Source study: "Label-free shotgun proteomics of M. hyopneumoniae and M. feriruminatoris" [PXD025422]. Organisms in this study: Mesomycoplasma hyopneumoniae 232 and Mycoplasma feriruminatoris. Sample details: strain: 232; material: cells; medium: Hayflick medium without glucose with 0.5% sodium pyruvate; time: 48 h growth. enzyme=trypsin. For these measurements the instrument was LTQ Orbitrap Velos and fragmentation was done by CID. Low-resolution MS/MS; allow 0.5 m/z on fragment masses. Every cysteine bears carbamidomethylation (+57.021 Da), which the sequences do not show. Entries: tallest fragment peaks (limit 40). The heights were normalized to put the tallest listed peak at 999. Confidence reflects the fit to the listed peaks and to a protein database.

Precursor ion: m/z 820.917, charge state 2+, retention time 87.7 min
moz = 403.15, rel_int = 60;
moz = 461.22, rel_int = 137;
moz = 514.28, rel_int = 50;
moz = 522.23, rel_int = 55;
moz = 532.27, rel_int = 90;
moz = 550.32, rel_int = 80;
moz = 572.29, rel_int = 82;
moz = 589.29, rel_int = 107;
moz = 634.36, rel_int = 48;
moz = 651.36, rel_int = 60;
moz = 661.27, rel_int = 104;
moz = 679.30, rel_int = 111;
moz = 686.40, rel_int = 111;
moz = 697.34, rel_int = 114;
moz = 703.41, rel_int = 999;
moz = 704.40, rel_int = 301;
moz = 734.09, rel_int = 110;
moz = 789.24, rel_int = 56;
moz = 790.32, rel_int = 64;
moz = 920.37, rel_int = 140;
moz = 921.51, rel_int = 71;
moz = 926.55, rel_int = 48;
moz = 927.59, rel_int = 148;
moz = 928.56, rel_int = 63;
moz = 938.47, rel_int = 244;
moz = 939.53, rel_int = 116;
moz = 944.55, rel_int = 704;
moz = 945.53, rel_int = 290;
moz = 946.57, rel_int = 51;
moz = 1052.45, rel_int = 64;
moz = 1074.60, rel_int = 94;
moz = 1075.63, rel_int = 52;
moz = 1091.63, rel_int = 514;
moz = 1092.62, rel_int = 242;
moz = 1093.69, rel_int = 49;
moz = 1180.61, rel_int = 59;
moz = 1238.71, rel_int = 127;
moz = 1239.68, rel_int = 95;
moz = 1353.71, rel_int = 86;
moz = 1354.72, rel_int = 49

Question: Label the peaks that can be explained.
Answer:
461.22	y4
589.29	y5 +Q
703.41	y6 +N
944.55	y8 +QI
1091.63	y9 +F
1238.71	y10 +F
1353.71	y11 +D
734.09	y12^2 +L
403.15	b4
550.32	b5 +F
697.34	b6 +F
938.47	b8 +QI
1052.45	b9 +N
1180.61	b10 +Q
572.29	y5-NH3
686.40	y6-NH3
926.55	y8-H2O
927.59	y8-NH3
1074.60	y9-NH3
532.27	b5-H2O
679.30	b6-H2O
522.23	a5
704.40	y6 isotope
928.56	y8-NH3 isotope
939.53	b8 isotope
945.53	y8 isotope
1075.63	y9-NH3 isotope
1092.62	y9 isotope
1239.68	y10 isotope
1354.72	y11 isotope

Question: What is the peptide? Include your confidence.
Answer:
  SSLDFFQINQNSLK [0.99]

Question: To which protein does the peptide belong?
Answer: DUF31 domain-containing protein (mhp367, Q600T7, Mesomycoplasma hyopneumoniae), residues 74 to 87.

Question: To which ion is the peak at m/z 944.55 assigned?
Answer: The identity of the m/z 944.55 peak is y8: the last 8 residues (QINQNSLK), charge 1+.